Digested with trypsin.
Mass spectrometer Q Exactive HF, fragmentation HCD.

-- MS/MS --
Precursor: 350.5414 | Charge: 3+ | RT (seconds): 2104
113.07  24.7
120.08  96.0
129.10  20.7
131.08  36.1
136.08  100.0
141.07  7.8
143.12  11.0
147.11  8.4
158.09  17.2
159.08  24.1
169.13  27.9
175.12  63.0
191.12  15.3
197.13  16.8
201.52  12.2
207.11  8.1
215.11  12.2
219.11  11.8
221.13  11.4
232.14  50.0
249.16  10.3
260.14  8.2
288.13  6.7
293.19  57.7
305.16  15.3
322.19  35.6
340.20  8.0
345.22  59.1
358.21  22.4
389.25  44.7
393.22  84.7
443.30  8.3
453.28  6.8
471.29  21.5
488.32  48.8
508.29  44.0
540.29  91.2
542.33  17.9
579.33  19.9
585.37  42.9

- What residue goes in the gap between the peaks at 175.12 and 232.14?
  For a gap of 57.02, the match is glycine (G), with residue mass 57.02.

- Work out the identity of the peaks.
  175.12 [y1 +R]; 232.14 [y2 +G]; 345.22 [y3 +L]; 508.29 [y4 +Y]; 579.33 [y5 +A]; 358.21 [b4]; 471.29 [b5 +L]; 542.33 [b6 +A]; 158.09 [y1-NH3]; 215.11 [y2-NH3]; 340.20 [b4-H2O]; 453.28 [b5-H2O]; 443.30 [a5]; 136.08 [Imm-Y]

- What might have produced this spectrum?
  KGTALAYLGR 99%

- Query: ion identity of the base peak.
  For m/z 136.08, the assignment is Imm-Y: the immonium ion of tyrosine.

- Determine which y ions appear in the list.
  y1, y2, y3, y4 and y5.

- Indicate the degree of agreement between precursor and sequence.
  Theoretical m/z = 350.5416, thus error = -0.5 ppm.